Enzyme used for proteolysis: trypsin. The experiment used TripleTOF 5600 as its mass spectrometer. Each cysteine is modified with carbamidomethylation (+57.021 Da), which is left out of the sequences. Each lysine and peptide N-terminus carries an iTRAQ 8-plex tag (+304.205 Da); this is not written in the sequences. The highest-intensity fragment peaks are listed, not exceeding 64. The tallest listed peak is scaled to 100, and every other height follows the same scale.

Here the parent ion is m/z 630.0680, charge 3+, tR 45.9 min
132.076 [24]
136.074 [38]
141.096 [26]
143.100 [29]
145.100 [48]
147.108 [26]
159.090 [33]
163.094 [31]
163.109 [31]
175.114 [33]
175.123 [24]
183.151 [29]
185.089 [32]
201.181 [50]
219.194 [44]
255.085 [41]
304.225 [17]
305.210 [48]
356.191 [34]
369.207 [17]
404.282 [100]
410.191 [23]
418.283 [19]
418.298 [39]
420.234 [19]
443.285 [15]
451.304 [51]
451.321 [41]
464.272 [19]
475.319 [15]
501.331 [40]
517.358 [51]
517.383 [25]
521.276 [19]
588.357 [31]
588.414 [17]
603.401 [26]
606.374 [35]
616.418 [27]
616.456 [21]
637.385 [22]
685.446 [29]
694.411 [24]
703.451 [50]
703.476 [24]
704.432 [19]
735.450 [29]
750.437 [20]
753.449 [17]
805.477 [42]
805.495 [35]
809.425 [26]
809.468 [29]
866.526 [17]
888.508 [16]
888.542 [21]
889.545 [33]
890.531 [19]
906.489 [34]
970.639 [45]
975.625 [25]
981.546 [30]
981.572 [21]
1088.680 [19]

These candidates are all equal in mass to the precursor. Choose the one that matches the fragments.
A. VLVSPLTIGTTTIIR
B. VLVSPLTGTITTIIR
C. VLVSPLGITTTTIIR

Choose C, VLVSPLGITTTTIIR.

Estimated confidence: 99%
Peak identities: b1 (404.28); b2 (517.36); b4-H2O (685.45); b4 (703.48); y6 (704.43); y7 (805.48); b7 (970.64); y10 (1088.68)